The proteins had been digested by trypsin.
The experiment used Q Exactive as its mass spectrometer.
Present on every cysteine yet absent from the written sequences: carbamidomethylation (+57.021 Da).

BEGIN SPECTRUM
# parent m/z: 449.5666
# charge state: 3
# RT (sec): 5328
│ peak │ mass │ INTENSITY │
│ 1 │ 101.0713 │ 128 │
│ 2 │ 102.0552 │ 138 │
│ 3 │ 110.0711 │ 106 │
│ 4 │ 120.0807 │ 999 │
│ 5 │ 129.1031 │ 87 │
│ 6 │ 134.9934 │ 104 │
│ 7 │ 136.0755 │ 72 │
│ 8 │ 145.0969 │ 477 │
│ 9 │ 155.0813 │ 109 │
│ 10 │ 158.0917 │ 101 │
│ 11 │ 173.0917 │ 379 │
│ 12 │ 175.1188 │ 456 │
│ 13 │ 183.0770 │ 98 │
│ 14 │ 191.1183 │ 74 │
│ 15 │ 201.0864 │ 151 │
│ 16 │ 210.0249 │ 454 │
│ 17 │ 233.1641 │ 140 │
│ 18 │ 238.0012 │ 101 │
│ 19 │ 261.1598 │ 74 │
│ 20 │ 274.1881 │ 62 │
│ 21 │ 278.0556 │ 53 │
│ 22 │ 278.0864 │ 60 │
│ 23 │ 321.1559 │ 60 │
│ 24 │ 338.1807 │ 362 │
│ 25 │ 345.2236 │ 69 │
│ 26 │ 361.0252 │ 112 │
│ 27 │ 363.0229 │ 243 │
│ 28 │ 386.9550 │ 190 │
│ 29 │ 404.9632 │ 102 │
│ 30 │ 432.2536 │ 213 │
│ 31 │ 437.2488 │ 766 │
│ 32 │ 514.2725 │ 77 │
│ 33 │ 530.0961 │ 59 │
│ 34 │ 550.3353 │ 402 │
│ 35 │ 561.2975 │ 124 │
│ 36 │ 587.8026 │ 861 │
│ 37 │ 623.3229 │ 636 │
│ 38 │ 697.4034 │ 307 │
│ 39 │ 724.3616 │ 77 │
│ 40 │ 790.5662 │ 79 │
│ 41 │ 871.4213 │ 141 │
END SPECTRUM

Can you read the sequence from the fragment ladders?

The precursor, m/z 449.5666 with charge state 3+, has neutral mass 1345.678 Da.

y series, reading in from the C-terminus, initial value water plus a proton (19.018):
y1 175.1188: +156.1010 = R
y2 274.1881: +99.0693 = V
y3 345.2236: +71.0355 = A
y4 432.2536: +87.0300 = S
y5 561.2975: +129.0439 = E
y6 724.3616: +163.0641 = Y
y7 871.4213: +147.0597 = F
The last y ion falls 475.26 short of MH+, which corresponds to a stretch that the mass alone does not identify

b series, N-terminal end first, starting from the mass of a proton (1.007):
b2 173.0917: +172.0844 = possibly A + T
b? 623.3229: +450.2312 = a stretch that the mass alone does not identify

Across the two ladders, b 173.0917 to the complement of y 871.4213: 303.18 = possibly F + R

Together the steps give <172.0844><303.18>FYESAVR, with each open stretch written as its mass.

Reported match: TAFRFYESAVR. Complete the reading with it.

172.0844 = TA (calculated 172.085)
303.18 = FR (calculated 303.170)
Calculated mass 1345.678 Da; observed 1345.678 Da.

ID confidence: confident
Fragment ions:
120.0807 imm(F)
587.8026 y9++
623.3229 b5
145.0969 a2
175.1188 y1
173.0917 b2
432.2536 y4
871.4213 y7
102.0552 imm(E)
561.2975 y5
155.0813 b2-H2O
158.0917 y1-NH3
724.3616 y6
514.2725 y8++
136.0755 imm(Y)
345.2236 y3
274.1881 y2